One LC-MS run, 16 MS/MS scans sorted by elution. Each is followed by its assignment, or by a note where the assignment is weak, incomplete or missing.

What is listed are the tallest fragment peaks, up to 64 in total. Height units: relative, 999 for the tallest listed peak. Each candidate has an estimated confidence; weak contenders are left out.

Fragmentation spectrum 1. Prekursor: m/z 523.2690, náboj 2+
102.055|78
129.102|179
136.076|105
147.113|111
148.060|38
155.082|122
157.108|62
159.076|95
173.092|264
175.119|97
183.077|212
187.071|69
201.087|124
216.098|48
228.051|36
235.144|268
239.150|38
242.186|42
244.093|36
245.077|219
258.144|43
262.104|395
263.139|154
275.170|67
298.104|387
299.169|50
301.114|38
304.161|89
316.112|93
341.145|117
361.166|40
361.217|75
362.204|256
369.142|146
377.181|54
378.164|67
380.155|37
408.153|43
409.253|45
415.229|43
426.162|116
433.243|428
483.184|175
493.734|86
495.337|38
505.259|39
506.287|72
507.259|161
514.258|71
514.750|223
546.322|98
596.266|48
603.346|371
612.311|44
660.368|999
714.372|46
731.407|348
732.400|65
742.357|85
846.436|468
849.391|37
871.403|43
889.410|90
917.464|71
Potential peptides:
1. EANAGGIASQK | high
Monoisotopic mass: 1044.5200 Da
Matched intensity: 58%
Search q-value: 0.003
Assignments:
102.06,a1
129.10,y1-H2O
147.11,y1
159.08,internal AS
173.09,a2
183.08,b2-H2O
201.09,b2
216.10,internal SQ
258.14,y2-NH3
275.17,y2
298.10,b3-NH3
299.17,internal AGGI
362.20,y3
369.14,b4-NH3
415.23,y4-H2O
426.16,b5-NH3
433.24,y4
483.18,b6-NH3
514.26,p-H2O 2+
514.75,p-NH3 2+
546.32,y5
596.27,b7-NH3
603.35,y6
660.37,y7
714.37,y8-NH3
731.41,y8

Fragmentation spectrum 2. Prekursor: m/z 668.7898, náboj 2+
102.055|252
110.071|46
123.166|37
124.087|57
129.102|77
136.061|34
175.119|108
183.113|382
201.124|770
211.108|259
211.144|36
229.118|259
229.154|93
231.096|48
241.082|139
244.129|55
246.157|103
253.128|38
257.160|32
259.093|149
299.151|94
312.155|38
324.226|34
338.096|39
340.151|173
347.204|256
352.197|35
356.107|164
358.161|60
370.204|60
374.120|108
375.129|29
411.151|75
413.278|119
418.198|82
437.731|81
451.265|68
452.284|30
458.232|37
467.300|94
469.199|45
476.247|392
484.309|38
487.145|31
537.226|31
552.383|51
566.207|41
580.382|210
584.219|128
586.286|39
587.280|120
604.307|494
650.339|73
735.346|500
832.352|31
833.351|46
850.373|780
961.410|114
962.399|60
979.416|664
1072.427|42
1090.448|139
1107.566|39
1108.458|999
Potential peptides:
1. EVEEDMQETAR | high
Monoisotopic mass: 1335.5613 Da
Matched intensity: 74%
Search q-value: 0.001
Protein match: DNA-directed RNA polymerase subunit beta (rpoB, A0A1M6LZP6)
Assignments:
102.06,a1
175.12,y1
201.12,a2
211.11,b2-H2O
229.12,b2
231.10,internal ET
241.08,internal EE-H2O
246.16,y2
259.09,internal EE
340.15,b3-H2O
347.20,y3
356.11,internal EED-H2O
358.16,b3
374.12,internal EED
458.23,y4-H2O
476.25,y4
584.22,b5-H2O
587.28,y5-NH3
604.31,y5
735.35,y6
833.35,y7-NH3
850.37,y7
961.41,y8-H2O
979.42,y8
1090.45,y9-H2O
1108.46,y9

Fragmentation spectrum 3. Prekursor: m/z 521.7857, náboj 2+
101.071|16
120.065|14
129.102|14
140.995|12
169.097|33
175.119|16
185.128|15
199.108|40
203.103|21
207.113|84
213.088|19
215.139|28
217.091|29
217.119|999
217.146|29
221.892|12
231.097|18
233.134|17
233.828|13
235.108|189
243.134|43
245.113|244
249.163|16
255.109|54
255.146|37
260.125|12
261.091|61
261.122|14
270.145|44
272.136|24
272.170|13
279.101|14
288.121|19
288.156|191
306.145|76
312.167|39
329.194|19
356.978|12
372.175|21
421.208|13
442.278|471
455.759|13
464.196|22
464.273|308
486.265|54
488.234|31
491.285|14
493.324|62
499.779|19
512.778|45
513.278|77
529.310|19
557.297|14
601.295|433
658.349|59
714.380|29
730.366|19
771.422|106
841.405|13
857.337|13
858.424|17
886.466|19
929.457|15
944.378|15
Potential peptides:
1. DRITDIGPR | high
Monoisotopic mass: 1041.5567 Da
Matched intensity: 38%
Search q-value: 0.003
Assignments:
175.12,y1
215.14,internal IT
255.11,b2-NH3
255.15,y2-NH3
272.14,b2
272.17,y2
312.17,y3-NH3
329.19,y3
442.28,y4
455.76,y8-NH3 2+
464.27,y8 2+
486.27,b4
512.78,p-H2O 2+
513.28,p-NH3 2+
601.30,b5
658.35,y6
714.38,b6

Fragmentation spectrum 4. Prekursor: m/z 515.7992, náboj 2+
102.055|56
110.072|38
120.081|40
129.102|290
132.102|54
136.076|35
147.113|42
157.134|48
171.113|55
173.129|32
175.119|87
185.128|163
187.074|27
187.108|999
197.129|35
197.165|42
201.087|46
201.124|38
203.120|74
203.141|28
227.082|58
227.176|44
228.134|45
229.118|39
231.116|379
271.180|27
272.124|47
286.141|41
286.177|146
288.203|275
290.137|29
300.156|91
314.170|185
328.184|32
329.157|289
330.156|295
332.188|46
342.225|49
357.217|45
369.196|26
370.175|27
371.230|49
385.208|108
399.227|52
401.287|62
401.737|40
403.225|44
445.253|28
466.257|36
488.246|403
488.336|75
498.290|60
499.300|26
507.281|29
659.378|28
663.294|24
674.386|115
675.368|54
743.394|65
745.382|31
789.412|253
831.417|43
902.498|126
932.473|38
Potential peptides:
1. KIDGITDLR | high
Monoisotopic mass: 1029.5819 Da
Matched intensity: 16%
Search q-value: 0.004
Assignments:
175.12,y1
271.18,y2-NH3
288.20,y2
357.22,b3
507.28,p-NH3 2+
674.39,y6
743.39,b7
789.41,y7
902.50,y8

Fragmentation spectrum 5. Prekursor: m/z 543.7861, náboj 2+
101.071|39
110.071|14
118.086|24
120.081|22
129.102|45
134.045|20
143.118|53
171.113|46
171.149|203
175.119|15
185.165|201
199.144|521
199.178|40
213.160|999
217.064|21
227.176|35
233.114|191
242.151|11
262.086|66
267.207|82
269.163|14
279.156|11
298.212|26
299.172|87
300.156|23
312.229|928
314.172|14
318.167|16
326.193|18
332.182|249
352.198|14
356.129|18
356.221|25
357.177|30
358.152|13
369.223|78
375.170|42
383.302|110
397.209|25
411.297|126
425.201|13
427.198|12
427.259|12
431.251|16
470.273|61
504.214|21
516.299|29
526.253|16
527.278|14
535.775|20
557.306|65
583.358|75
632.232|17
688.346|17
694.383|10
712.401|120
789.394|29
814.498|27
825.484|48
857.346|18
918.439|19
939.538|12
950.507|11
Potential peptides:
1. M(ox)NLEITPPR | fairly high
Monoisotopic mass: 1085.5539 Da
Matched intensity: 10%
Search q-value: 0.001
Assignments:
175.12,y1
262.09,b2
352.20,y3-NH3
369.22,y3
375.17,b3
470.27,y4
504.21,b4
583.36,y5
712.40,y6
825.48,y7

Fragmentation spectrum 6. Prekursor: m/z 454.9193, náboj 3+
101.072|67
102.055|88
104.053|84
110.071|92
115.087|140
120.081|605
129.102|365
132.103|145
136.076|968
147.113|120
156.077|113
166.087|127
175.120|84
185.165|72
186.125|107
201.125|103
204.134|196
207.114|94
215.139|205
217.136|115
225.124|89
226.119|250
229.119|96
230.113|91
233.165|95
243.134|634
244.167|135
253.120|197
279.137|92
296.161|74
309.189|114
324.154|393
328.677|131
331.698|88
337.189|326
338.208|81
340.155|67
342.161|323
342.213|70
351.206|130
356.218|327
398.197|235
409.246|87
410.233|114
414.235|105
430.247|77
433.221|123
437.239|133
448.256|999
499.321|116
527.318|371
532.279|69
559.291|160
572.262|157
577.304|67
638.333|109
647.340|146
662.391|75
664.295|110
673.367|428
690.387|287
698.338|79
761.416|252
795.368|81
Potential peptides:
1. GKEVLYPQPFGK | high
Monoisotopic mass: 1361.7343 Da
Matched intensity: 51%
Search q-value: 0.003
Assignments:
101.07,Imm-Q
102.06,Imm-E
120.08,Imm-F
129.10,y1-H2O
136.08,Imm-Y
147.11,y1
186.13,b2
201.13,internal EV-CO
204.13,y2
226.12,internal PQ
229.12,internal EV
328.68,y6-NH3 2+
337.19,y6 2+
351.21,y3
414.24,b4
430.25,y4-H2O
448.26,y4
499.32,a5
527.32,b5
559.29,y5-NH3
662.39,a6
673.37,y6
690.39,b6

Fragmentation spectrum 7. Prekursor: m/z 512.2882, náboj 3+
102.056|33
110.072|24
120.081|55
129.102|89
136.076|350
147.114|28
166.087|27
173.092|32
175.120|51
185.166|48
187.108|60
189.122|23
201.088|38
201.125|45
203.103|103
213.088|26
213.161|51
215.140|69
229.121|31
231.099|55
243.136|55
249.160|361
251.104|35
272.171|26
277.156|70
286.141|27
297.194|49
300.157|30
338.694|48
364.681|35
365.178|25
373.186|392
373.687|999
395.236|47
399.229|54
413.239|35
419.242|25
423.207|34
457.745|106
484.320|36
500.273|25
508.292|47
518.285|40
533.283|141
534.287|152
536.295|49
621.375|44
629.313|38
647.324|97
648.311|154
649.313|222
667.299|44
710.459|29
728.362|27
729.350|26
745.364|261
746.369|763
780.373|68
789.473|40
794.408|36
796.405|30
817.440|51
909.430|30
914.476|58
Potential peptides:
1. IKHEIPAVEELEK | fairly high
Monoisotopic mass: 1533.8403 Da
Matched intensity: 12%
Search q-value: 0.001
Protein match: Dissimilatory sulfite reductase alpha subunit (SAMN02745219_00872, A0A1M6D9M2)
Assignments:
102.06,Imm-E
110.07,Imm-H
129.10,y1-H2O
147.11,y1
395.24,b7 2+
457.75,y8 2+
500.27,y4-H2O
508.29,b4
518.29,y4
621.38,b5
629.31,y5-H2O
647.32,y5
789.47,b7
817.44,y7
914.48,y8

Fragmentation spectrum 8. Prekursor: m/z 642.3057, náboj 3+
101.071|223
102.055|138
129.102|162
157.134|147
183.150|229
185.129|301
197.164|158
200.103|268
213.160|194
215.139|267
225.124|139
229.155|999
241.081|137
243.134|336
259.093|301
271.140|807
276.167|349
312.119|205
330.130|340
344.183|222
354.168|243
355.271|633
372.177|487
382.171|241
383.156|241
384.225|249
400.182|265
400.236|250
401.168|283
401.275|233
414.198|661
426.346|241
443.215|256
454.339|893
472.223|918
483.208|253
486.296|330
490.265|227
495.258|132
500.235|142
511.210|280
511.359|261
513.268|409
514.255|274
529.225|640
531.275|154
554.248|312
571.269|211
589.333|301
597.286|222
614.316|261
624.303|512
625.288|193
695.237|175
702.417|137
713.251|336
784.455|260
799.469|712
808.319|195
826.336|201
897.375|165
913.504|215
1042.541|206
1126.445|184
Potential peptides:
1. DGHSGGDSIANDPLVVDTR | fairly high
Monoisotopic mass: 1923.8922 Da
Matched intensity: 16%
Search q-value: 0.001
Protein match: Rhodanese-related sulfurtransferase (SAMN02745219_00175, A0A1M6AJZ1)
Assignments:
276.17,y2
400.24,y7 2+
490.27,y4
589.33,y5
695.24,b8-H2O
702.42,y6
713.25,b8
799.47,y7
808.32,b9-H2O
826.34,b9
897.38,b10
1126.45,b12

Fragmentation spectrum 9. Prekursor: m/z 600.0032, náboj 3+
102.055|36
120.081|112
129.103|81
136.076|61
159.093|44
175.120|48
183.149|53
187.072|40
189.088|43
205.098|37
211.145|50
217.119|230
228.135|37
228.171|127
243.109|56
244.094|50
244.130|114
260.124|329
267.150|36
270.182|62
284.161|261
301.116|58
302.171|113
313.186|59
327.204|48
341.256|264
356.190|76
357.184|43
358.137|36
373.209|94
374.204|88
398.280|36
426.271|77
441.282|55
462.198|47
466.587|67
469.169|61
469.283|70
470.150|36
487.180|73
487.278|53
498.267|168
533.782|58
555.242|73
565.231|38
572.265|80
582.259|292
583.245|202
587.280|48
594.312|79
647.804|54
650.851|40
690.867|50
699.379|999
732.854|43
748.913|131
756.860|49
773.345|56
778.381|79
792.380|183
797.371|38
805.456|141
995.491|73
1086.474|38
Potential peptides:
1. STLVPIVVEQTNRGER | fairly high
Monoisotopic mass: 1796.9745 Da
Matched intensity: 30%
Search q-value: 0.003
Assignments:
102.06,Imm-E
175.12,y1
189.09,b2
284.16,b3-H2O
302.17,b3
594.31,y10 2+
650.85,y11 2+
690.87,y12-NH3 2+
699.38,y12 2+
748.91,y13 2+
805.46,y14 2+

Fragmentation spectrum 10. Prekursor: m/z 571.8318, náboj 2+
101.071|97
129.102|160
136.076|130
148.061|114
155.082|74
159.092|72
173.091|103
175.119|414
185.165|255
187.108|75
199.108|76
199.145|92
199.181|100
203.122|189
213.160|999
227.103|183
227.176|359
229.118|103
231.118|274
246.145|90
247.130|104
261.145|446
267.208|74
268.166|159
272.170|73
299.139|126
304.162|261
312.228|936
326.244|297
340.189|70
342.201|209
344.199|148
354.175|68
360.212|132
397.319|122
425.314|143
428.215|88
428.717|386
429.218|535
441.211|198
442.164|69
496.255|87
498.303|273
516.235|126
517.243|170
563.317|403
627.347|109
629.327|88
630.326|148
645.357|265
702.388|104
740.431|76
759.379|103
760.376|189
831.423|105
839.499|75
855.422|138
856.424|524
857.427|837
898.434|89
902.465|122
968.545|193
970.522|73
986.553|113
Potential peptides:
1. RLLDEIVER | high
Monoisotopic mass: 1141.6455 Da
Matched intensity: 18%
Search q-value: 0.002
Assignments:
175.12,y1
304.16,y2
342.20,internal LLD
498.30,b4
563.32,p-NH3 2+
627.35,b5
645.36,y5
740.43,b6
839.50,b7
968.55,b8
986.55,y8

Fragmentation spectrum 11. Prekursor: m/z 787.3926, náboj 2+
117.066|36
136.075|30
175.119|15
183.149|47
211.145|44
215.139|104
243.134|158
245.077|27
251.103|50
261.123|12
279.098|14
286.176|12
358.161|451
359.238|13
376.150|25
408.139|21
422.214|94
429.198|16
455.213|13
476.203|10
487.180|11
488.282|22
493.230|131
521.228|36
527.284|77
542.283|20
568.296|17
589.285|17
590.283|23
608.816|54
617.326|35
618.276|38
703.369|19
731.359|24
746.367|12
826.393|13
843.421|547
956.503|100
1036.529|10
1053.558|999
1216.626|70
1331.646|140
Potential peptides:
1. LEDYPLPEEELAR | high
Monoisotopic mass: 1572.7672 Da
Matched intensity: 96%
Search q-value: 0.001
Assignments:
136.08,Imm-Y
175.12,y1
183.15,internal PL-CO
211.15,internal PL
215.14,a2
243.13,b2
245.08,internal ED
251.10,internal DY-CO
261.12,internal YP
279.10,internal DY
358.16,b3
359.24,y3
376.15,internal DYP
408.14,internal EDY
422.21,y7 2+
488.28,y4
493.23,a4
521.23,b4
527.28,y9 2+
590.28,a5
608.82,y10 2+
617.33,y5
618.28,b5
703.37,a6
731.36,b6
746.37,y6
826.39,y7-NH3
843.42,y7
956.50,y8
1036.53,y9-NH3
1053.56,y9
1216.63,y10
1331.65,y11

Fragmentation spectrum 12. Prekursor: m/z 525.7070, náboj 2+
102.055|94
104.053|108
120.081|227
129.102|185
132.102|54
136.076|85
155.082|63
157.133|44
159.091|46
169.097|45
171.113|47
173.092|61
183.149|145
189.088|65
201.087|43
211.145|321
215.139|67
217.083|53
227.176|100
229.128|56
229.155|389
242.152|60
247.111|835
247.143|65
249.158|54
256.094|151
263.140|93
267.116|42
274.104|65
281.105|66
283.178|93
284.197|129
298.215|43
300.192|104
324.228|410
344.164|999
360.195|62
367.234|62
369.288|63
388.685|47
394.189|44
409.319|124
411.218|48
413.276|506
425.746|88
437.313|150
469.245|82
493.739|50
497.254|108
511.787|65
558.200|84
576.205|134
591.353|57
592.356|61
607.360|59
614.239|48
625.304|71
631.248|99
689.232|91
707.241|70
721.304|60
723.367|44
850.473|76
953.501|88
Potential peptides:
1. DTGMGGGMPPM | high
Monoisotopic mass: 1049.3980 Da
Matched intensity: 33%
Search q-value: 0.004
Assignments:
104.05,Imm-M
189.09,a2
217.08,b2
247.11,y2
256.09,b3-H2O
274.10,b3
344.16,y3
558.20,b7-H2O
576.21,b7
689.23,b8-H2O
707.24,b8

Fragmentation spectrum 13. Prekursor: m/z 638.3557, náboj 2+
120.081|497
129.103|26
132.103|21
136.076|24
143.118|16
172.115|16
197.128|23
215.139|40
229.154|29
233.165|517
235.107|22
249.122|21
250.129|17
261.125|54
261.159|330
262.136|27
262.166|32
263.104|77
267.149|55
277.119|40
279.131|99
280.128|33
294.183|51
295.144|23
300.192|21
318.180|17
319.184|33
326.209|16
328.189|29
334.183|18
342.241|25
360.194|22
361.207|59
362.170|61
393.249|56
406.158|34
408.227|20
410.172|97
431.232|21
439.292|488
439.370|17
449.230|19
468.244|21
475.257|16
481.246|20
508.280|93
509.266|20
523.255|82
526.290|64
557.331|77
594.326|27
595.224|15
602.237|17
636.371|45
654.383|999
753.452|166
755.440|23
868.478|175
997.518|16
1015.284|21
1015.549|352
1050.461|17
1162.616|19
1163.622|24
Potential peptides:
1. LFFDVPPVVDK | high
Monoisotopic mass: 1274.6911 Da
Matched intensity: 73%
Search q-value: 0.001
Protein match: Copper amine oxidase N-terminal domain-containing protein (SAMN02745219_02176, A0A1M6I0Y8)
Assignments:
120.08,Imm-F
129.10,y1-H2O
197.13,internal VP
233.17,a2
235.11,internal FD-CO
261.16,b2
262.14,y2
263.10,internal FD
267.15,internal FF-CO
294.18,internal VPP
295.14,internal FF
319.18,y6-NH3 2+
361.21,y3
362.17,internal FDV
393.25,internal VPPV
408.23,b3
410.17,internal FFD
508.28,y9 2+
523.26,b4
557.33,y5
636.37,y6-H2O
654.38,y6
753.45,y7
868.48,y8
1015.55,y9
1162.62,y10
1163.62,y10 isotope

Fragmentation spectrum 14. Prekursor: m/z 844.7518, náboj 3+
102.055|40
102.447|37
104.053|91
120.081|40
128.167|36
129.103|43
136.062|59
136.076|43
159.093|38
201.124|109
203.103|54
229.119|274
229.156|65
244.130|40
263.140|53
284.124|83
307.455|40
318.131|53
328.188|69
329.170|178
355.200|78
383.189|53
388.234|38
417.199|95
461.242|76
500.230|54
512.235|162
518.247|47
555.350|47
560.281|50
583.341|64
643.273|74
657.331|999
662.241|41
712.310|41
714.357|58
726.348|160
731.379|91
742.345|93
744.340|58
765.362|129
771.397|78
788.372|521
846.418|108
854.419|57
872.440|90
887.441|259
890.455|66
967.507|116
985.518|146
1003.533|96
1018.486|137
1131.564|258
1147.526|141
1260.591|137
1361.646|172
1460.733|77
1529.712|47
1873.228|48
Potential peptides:
1. TTDVTGTITLPEGVEMVMPGDNVR | high
Monoisotopic mass: 2531.2247 Da
Matched intensity: 63%
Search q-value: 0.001
Protein match: Elongation factor Tu (tuf, A0A1M6M036)
Assignments:
102.06,Imm-E
104.05,Imm-M
201.12,internal VT
203.10,b2
229.12,internal VE
284.12,internal PEG
318.13,b3
329.17,y6 2+
388.23,y3
417.20,b4
500.23,b5-H2O
512.24,internal PEGVE
518.25,b5
560.28,y5
643.27,internal PEGVEM
657.33,y6
765.36,y14 2+
771.40,b8-H2O
788.37,y7
872.44,y16 2+
887.44,y8
890.46,b9
985.52,b10-H2O
1003.53,b10
1018.49,y9
1147.53,y10
1529.71,y14

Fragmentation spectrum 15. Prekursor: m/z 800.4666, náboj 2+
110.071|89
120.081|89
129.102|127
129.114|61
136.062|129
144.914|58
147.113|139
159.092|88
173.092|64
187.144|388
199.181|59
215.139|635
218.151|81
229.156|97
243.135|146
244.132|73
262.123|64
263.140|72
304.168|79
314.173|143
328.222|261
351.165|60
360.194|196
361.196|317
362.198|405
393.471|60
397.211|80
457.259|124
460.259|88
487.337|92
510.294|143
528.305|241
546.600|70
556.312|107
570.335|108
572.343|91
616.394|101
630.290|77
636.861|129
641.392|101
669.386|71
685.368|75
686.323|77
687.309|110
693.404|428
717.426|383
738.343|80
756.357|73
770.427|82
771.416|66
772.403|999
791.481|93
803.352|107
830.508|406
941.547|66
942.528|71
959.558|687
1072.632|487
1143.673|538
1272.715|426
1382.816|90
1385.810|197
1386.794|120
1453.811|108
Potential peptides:
1. TLLEALEITERLAK | fairly high
Monoisotopic mass: 1598.9243 Da
Matched intensity: 60%
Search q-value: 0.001
Protein match: Formiminotetrahydrofolate cyclodeaminase (SAMN02745219_02209, A0A1M6I5P9)
Assignments:
129.10,y1-H2O
129.11,Imm-R
147.11,y1
187.14,a2
215.14,b2
218.15,y2
243.14,internal LE
314.17,internal LEA
328.22,b3
457.26,b4
487.34,y4
510.29,b5-H2O
528.31,b5
572.34,y10 2+
636.86,y11 2+
641.39,b6
693.40,y12 2+
717.43,y6
770.43,b7
830.51,y7
941.55,y8-H2O
942.53,y8-NH3
959.56,y8
1072.63,y9
1143.67,y10
1272.72,y11
1385.81,y12
1453.81,b13

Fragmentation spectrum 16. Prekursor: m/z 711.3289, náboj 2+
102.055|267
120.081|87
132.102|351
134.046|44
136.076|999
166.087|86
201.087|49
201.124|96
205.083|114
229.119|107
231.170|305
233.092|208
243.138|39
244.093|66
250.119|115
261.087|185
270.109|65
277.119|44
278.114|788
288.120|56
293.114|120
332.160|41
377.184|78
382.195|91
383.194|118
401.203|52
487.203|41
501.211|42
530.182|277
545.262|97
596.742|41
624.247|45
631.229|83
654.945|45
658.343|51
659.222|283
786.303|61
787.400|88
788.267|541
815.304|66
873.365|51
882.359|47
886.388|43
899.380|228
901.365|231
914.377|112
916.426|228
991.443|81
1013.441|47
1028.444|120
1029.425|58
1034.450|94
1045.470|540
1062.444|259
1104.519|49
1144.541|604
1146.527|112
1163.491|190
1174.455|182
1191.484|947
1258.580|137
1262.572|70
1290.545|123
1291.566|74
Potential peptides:
1. YNVFTEADYGSR | medium
Assignments:
102.06,Imm-E
120.08,Imm-F
136.08,Imm-Y
250.12,a2
261.09,b2-NH3
278.11,b2
377.18,b3
1028.44,y9-NH3
1045.47,y9
1144.54,y10
1258.58,y11

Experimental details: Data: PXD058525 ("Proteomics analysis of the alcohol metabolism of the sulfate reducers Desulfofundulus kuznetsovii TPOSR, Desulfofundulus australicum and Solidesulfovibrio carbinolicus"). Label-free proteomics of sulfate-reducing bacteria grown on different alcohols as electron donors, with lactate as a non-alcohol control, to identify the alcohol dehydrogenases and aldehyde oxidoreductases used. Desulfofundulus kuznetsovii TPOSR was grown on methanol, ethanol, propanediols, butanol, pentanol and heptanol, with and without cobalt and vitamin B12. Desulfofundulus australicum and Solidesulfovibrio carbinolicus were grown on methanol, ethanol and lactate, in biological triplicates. Conditions of this sample: organism: Desulfofundulus kuznetsovii; strain: TPOSR; material: cells; genotype: wild type; treatment: electron donor: butanol; dose: 5 mM; medium: sulfate basal medium with cobalt and vitamin B12; time: mid-exponential phase; setting: 55 °C. The sample was digested using trypsin. MS instrument: Orbitrap Exploris 480 | fragmentation: HCD.